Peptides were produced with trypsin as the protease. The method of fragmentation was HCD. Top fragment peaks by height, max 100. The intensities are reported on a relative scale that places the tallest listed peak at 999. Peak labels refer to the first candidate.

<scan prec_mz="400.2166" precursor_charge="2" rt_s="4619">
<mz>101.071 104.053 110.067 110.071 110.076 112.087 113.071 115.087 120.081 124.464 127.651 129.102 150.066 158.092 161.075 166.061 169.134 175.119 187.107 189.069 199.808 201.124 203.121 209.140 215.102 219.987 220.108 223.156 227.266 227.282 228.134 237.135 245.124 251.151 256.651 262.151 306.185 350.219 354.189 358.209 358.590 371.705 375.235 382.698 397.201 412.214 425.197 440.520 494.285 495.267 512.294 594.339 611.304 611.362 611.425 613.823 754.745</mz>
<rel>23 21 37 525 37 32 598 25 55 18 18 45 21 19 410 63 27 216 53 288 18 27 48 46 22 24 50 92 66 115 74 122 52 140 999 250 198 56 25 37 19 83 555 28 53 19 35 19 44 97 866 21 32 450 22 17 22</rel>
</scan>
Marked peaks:
mz,ion
175.119,y1
262.151,y2
375.235,y3
512.294,y4
256.651,y4^2
611.362,y5
306.185,y5^2
371.705,y6^2
189.069,b2
425.197,b4
158.092,y1-NH3
245.124,y2-NH3
358.209,y3-NH3
494.285,y4-H2O
495.267,y4-NH3
594.339,y5-NH3
161.075,a2
397.201,a4
201.124,int. LS
209.140,int. VH-CO
223.156,int. HL-CO
237.135,int. VH
251.151,int. HL
350.219,int. VHL
104.053,immonium M
110.071,immonium H
112.087,immonium R-NH3
Peptide: GMVHLSR (prob. 99%)
Mass error: +2.0 ppm | Bonds covered: 6 of 6 | Peptide ends: one end was not made by the enzyme